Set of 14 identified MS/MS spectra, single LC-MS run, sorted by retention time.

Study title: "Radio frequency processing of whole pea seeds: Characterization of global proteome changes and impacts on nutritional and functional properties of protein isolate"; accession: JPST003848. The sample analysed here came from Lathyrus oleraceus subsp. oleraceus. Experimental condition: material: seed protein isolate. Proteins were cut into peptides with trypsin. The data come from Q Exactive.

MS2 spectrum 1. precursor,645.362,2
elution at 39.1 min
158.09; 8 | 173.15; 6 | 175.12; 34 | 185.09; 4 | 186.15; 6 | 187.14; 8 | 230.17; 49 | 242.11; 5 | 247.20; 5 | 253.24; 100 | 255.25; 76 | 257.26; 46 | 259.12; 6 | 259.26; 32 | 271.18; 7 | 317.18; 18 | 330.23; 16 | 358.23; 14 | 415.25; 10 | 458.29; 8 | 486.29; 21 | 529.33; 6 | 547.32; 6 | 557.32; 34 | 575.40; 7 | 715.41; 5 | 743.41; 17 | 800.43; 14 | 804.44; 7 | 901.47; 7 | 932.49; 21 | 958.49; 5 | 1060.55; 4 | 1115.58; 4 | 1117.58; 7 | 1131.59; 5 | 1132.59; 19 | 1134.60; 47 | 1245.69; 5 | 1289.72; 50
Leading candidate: [+229.1629]-QGAAWGTTLR - high
Fragment assignments: 175.12 -> y1; 547.32 -> y5; 804.44 -> y7; 932.49 -> y9; 358.23 -> b1; 415.25 -> b2; 486.29 -> b3; 557.32 -> b4; 743.41 -> b5; 800.43 -> b6; 901.47 -> b7; 158.09 -> y1-NH3; 271.18 -> y2-NH3; 330.23 -> a1; 458.29 -> a3; 529.33 -> a4; 715.41 -> a5; 1289.72 -> prec; 230.17 -> cleaved tag

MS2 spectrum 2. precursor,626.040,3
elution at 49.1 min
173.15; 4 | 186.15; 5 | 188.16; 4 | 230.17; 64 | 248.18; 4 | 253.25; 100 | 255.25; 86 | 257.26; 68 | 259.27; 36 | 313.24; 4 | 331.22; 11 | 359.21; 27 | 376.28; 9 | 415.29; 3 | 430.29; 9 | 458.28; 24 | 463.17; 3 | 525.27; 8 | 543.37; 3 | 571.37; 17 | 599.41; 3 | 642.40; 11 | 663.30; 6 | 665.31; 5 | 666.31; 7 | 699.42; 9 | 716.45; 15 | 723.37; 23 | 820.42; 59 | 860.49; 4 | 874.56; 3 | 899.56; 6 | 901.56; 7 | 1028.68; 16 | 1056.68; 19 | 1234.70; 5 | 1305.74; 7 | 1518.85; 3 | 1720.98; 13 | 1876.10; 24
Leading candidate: [+229.1629]-EVLAGK[+229.1629]PPTC[+45.9877]K[+229.1629] - fairly high
Fragment assignments: 376.28 -> y1; 525.27 -> y2; 723.37 -> y4; 820.42 -> y5; 1234.70 -> y7; 1305.74 -> y8; 359.21 -> b1; 458.28 -> b2; 571.37 -> b3; 642.40 -> b4; 699.42 -> b5; 1056.68 -> b6; 331.22 -> a1; 430.29 -> a2; 543.37 -> a3; 1028.68 -> a6; 1876.10 -> prec; 230.17 -> cleaved tag

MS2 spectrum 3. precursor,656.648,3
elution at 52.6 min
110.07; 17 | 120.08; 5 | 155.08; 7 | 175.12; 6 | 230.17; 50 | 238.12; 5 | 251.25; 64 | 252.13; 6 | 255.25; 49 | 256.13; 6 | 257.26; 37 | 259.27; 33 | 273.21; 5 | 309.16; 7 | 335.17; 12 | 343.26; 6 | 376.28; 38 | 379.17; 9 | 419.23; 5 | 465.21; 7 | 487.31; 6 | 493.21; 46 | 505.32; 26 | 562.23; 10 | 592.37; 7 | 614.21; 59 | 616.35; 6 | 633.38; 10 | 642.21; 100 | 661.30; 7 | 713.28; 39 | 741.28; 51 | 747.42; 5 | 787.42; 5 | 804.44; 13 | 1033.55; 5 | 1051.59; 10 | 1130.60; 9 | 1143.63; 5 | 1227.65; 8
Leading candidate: [+229.1629]-C[+45.9877]NC[+45.9877]VPPGTAGNQEK[+229.1629] - fairly high
Fragment assignments: 376.28 -> y1; 505.32 -> y2; 633.38 -> y3; 747.42 -> y4; 804.44 -> y5; 1033.55 -> y8; 1130.60 -> y9; 1227.65 -> y10; 379.17 -> b1; 493.21 -> b2; 642.21 -> b3; 741.28 -> b4; 487.31 -> y2-H2O; 616.35 -> y3-NH3; 787.42 -> y5-NH3; 465.21 -> a2; 614.21 -> a3; 713.28 -> a4; 155.08 -> internal-PG; 238.12 -> internal-PGT-H2O; 252.13 -> internal-PPG; 256.13 -> internal-PGT; 230.17 -> cleaved tag

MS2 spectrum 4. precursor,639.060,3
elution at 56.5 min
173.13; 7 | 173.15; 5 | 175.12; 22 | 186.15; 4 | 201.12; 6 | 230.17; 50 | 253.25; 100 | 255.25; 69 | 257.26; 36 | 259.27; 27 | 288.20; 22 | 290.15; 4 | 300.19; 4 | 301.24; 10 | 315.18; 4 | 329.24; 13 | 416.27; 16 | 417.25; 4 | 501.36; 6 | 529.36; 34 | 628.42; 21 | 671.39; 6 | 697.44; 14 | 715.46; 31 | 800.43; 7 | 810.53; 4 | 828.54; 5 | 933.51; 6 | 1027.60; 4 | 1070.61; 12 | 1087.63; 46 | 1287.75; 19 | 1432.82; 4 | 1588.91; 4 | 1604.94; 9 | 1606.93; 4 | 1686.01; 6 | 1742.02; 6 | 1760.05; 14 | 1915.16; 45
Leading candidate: [+229.1629]-VSLVSIPSK[+229.1629]EELR - high
Fragment assignments: 175.12 -> y1; 288.20 -> y2; 417.25 -> y3; 1087.63 -> y7; 1287.75 -> y9; 329.24 -> b1; 416.27 -> b2; 529.36 -> b3; 628.42 -> b4; 715.46 -> b5; 828.54 -> b6; 1070.61 -> y7-NH3; 697.44 -> b5-H2O; 810.53 -> b6-H2O; 301.24 -> a1; 501.36 -> a3; 1915.16 -> prec; 300.19 -> internal-SLV; 671.39 -> internal-PSK[+229.1629]E; 800.43 -> internal-PSK[+229.1629]EE; 230.17 -> cleaved tag

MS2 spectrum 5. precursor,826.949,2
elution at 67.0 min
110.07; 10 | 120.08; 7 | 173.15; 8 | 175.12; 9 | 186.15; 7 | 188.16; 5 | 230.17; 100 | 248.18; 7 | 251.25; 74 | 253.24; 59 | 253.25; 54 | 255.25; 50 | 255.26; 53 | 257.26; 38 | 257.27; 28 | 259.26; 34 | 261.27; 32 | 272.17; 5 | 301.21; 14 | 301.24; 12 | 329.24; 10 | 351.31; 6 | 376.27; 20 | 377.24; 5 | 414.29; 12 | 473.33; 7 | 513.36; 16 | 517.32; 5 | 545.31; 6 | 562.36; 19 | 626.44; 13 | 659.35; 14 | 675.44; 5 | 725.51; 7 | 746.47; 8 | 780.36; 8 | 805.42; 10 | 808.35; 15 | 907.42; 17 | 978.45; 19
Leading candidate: [+229.1629]-VSENC[+45.9877]VAIWK[+229.1629] - fairly high
Fragment assignments: 376.27 -> y1; 562.36 -> y2; 675.44 -> y3; 746.47 -> y4; 329.24 -> b1; 545.31 -> b3; 659.35 -> b4; 808.35 -> b5; 907.42 -> b6; 978.45 -> b7; 301.24 -> a1; 517.32 -> a3; 780.36 -> a5; 230.17 -> cleaved tag

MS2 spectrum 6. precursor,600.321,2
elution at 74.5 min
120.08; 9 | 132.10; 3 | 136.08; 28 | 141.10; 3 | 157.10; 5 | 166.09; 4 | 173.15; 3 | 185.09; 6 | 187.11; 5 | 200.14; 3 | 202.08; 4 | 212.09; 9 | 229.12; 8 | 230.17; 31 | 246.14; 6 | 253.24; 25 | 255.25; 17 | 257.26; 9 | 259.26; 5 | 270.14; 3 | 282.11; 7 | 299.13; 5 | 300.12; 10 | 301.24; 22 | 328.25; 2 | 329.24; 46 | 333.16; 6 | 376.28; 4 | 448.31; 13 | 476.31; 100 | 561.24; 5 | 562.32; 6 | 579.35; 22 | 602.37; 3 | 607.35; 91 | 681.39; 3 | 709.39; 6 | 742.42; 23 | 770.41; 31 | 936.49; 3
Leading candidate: [+229.1629]-VFMYPSNI - high
Fragment assignments: 132.10 -> y1; 246.14 -> y2; 329.24 -> b1; 476.31 -> b2; 607.35 -> b3; 770.41 -> b4; 229.12 -> y2-NH3; 936.49 -> b6-H2O; 301.24 -> a1; 448.31 -> a2; 579.35 -> a3; 742.42 -> a4; 157.10 -> internal-PS-CO; 185.09 -> internal-PS; 202.08 -> internal-SN; 299.13 -> internal-PSN; 120.08 -> Imm-F; 136.08 -> Imm-Y; 230.17 -> cleaved tag

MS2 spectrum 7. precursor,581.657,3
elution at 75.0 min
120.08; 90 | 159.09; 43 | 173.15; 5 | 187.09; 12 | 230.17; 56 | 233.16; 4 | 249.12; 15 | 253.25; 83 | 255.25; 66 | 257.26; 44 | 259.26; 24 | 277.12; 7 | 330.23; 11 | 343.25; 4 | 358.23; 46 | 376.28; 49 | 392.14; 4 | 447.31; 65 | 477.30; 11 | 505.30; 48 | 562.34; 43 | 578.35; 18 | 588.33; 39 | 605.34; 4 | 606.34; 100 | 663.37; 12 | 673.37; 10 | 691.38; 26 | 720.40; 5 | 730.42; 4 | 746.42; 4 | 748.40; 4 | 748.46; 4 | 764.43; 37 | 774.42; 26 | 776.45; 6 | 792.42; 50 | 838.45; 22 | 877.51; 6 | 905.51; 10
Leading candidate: [+229.1629]-QFTWIFEDAK[+229.1629] - high
Fragment assignments: 376.28 -> y1; 447.31 -> y2; 562.34 -> y3; 691.38 -> y4; 838.45 -> y5; 358.23 -> b1; 505.30 -> b2; 606.34 -> b3; 792.42 -> b4; 905.51 -> b5; 673.37 -> y4-H2O; 588.33 -> b3-H2O; 774.42 -> b4-H2O; 330.23 -> a1; 477.30 -> a2; 578.35 -> a3; 764.43 -> a4; 877.51 -> a5; 249.12 -> internal-FT; 277.12 -> internal-FE; 392.14 -> internal-FED; 120.08 -> Imm-F; 159.09 -> Imm-W; 230.17 -> cleaved tag

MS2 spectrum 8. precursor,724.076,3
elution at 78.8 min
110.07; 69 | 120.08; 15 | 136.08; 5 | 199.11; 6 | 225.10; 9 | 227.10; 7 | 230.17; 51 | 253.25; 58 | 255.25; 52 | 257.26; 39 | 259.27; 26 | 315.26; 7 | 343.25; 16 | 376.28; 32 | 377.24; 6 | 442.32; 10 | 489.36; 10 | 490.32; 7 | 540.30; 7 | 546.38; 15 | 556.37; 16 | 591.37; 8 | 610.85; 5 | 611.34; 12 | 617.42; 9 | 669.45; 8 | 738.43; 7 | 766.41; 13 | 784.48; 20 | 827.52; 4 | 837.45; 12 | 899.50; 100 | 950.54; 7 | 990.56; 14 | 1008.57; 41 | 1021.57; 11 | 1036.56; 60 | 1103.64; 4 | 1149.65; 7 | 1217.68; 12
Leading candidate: [+229.1629]-IVNLDDHIALAC[+45.9877]AGLK[+229.1629] - fairly high
Fragment assignments: 376.28 -> y1; 489.36 -> y2; 546.38 -> y3; 617.42 -> y4; 766.41 -> y5; 837.45 -> y6; 950.54 -> y7; 1021.57 -> y8; 343.25 -> b1; 442.32 -> b2; 556.37 -> b3; 669.45 -> b4; 784.48 -> b5; 899.50 -> b6; 1036.56 -> b7; 1149.65 -> b8; 610.85 -> b9^2; 315.26 -> a1; 1008.57 -> a7; 110.07 -> Imm-H; 230.17 -> cleaved tag

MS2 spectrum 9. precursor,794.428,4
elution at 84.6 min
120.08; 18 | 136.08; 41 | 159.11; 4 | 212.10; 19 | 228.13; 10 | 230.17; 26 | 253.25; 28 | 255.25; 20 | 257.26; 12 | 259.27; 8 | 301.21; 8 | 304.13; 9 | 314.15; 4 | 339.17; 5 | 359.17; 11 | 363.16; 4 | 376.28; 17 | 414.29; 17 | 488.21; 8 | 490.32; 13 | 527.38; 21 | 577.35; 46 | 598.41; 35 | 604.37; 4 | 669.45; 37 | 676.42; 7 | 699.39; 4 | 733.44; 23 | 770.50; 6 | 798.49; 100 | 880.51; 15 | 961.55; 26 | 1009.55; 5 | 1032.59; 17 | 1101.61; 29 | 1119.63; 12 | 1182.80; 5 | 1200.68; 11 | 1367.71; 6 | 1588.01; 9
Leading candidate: [+229.1629]-ALIAAEYASVQVQYAPNFEFGVSNK[+229.1629] - high
Fragment assignments: 376.28 -> y1; 490.32 -> y2; 577.35 -> y3; 676.42 -> y4; 733.44 -> y5; 880.51 -> y6; 1009.55 -> y7; 1367.71 -> y10; 301.21 -> b1; 414.29 -> b2; 527.38 -> b3; 598.41 -> b4; 669.45 -> b5; 798.49 -> b6; 961.55 -> b7; 1032.59 -> b8; 1119.63 -> b9; 1101.61 -> b9-H2O; 1200.68 -> b10-H2O; 770.50 -> a6; 212.10 -> internal-PN; 228.13 -> internal-VQ; 359.17 -> internal-PNF; 363.16 -> internal-QYA; 488.21 -> internal-PNFE; 120.08 -> Imm-F; 136.08 -> Imm-Y; 230.17 -> cleaved tag

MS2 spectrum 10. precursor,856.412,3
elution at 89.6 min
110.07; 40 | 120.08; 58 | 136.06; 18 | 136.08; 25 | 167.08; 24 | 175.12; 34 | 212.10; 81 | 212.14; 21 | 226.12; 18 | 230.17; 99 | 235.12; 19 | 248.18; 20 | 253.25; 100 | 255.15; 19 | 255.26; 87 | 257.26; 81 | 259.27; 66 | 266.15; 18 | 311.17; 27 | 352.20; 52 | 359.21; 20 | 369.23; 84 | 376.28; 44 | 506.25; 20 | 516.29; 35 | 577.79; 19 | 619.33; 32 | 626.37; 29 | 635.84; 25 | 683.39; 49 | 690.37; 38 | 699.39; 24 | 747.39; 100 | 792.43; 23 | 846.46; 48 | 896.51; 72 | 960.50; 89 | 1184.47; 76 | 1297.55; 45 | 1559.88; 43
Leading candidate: [+229.1629]-EM[+15.9949]LAGVNPNVIC[+45.9877]C[+45.9877]LQEFPPR - fairly high
Fragment assignments: 175.12 -> y1; 369.23 -> y3; 516.29 -> y4; 1184.47 -> y9; 1297.55 -> y10; 359.21 -> b1; 506.25 -> b2; 619.33 -> b3; 690.37 -> b4; 747.39 -> b5; 846.46 -> b6; 960.50 -> b7; 255.15 -> y2-NH3; 352.20 -> y3-NH3; 626.37 -> b4-CH4SO; 683.39 -> b5-CH4SO; 896.51 -> b7-CH4SO; 212.10 -> internal-NP; 311.17 -> internal-VNP; 120.08 -> Imm-F; 230.17 -> cleaved tag

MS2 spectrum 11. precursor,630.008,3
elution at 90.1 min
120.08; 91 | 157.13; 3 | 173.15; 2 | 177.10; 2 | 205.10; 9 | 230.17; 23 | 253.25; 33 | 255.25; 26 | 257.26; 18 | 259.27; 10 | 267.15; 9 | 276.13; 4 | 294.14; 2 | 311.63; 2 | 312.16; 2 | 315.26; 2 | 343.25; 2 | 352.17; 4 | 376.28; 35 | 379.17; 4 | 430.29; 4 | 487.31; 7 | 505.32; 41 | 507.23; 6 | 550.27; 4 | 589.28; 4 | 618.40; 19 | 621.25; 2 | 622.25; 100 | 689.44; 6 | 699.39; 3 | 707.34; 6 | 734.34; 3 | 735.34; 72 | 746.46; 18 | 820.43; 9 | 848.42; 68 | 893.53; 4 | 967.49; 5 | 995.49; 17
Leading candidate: [+229.1629]-C[+45.9877]QDLLFFGALEK[+229.1629] - fairly high
Fragment assignments: 376.28 -> y1; 505.32 -> y2; 618.40 -> y3; 689.44 -> y4; 746.46 -> y5; 893.53 -> y6; 379.17 -> b1; 507.23 -> b2; 622.25 -> b3; 735.34 -> b4; 848.42 -> b5; 995.49 -> b6; 487.31 -> y2-H2O; 707.34 -> a4; 820.43 -> a5; 967.49 -> a6; 177.10 -> internal-FG-CO; 205.10 -> internal-FG; 276.13 -> internal-FGA; 352.17 -> internal-FFG; 120.08 -> Imm-F; 230.17 -> cleaved tag

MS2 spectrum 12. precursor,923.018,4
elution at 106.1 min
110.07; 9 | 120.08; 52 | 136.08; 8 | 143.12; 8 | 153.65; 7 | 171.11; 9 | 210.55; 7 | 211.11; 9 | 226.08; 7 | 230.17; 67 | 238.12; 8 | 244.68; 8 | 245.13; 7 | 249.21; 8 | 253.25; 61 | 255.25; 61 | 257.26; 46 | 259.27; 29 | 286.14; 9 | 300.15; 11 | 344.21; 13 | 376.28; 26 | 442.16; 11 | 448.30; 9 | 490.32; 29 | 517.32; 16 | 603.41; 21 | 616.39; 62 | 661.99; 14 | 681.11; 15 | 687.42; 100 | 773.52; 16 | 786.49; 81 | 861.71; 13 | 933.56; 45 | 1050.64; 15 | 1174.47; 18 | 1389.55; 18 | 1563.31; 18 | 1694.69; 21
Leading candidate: [+229.1629]-STVVAVFIANEESSAITGVGIDALVQDGLLNK[+229.1629] - fairly high
Fragment assignments: 376.28 -> y1; 490.32 -> y2; 603.41 -> y3; 773.52 -> y5; 517.32 -> b3; 616.39 -> b4; 687.42 -> b5; 786.49 -> b6; 933.56 -> b7; 143.12 -> internal-VA-CO; 171.11 -> internal-VA; 286.14 -> internal-GID; 300.15 -> internal-IDA; 120.08 -> Imm-F; 230.17 -> cleaved tag

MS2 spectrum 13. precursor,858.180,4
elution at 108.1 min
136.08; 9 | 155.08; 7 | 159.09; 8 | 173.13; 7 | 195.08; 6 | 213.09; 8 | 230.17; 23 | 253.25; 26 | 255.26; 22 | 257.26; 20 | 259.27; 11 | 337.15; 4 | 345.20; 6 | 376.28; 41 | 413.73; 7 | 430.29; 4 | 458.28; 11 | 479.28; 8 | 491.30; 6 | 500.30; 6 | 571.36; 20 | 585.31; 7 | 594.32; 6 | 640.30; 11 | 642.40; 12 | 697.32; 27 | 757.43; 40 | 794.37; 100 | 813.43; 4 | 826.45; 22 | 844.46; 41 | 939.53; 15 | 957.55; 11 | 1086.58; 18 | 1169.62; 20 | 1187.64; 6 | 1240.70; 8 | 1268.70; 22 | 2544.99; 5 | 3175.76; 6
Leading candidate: [+229.1629]-DLIADSIETVMAAQWYDGNISIPGC[+45.9877]DK[+229.1629] - fairly high
Fragment assignments: 376.28 -> y1; 491.30 -> y2; 640.30 -> y3; 697.32 -> y4; 794.37 -> y5; 345.20 -> b1; 458.28 -> b2; 571.36 -> b3; 642.40 -> b4; 757.43 -> b5; 844.46 -> b6; 957.55 -> b7; 1086.58 -> b8; 1187.64 -> b9; 826.45 -> b6-H2O; 939.53 -> b7-H2O; 1169.62 -> b9-H2O; 1268.70 -> b10-H2O; 430.29 -> a2; 155.08 -> internal-PG; 136.08 -> Imm-Y; 159.09 -> Imm-W; 230.17 -> cleaved tag

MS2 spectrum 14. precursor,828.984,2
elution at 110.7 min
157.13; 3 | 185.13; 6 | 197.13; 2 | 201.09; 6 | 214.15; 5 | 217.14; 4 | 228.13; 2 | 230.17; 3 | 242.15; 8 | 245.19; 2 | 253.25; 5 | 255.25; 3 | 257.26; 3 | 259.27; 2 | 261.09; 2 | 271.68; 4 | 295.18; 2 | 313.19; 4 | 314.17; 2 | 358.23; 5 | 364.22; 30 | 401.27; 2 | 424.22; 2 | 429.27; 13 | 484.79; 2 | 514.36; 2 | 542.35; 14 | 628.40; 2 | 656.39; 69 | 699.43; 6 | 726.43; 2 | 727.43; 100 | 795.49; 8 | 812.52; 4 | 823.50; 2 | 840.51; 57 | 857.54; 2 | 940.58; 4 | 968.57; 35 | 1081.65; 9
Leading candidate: [+229.1629]-GAALNAIQIAEMLL - high
Fragment assignments: 245.19 -> y2; 358.23 -> b2; 429.27 -> b3; 542.35 -> b4; 656.39 -> b5; 727.43 -> b6; 840.51 -> b7; 968.57 -> b8; 1081.65 -> b9; 401.27 -> a3; 514.36 -> a4; 628.40 -> a5; 699.43 -> a6; 812.52 -> a7; 940.58 -> a8; 157.13 -> internal-AL-CO; 185.13 -> internal-AL; 201.09 -> internal-AE; 214.15 -> internal-IQ-CO; 228.13 -> internal-LN; 242.15 -> internal-IQ; 261.09 -> internal-EM; 313.19 -> internal-AIQ; 314.17 -> internal-IAE; 230.17 -> cleaved tag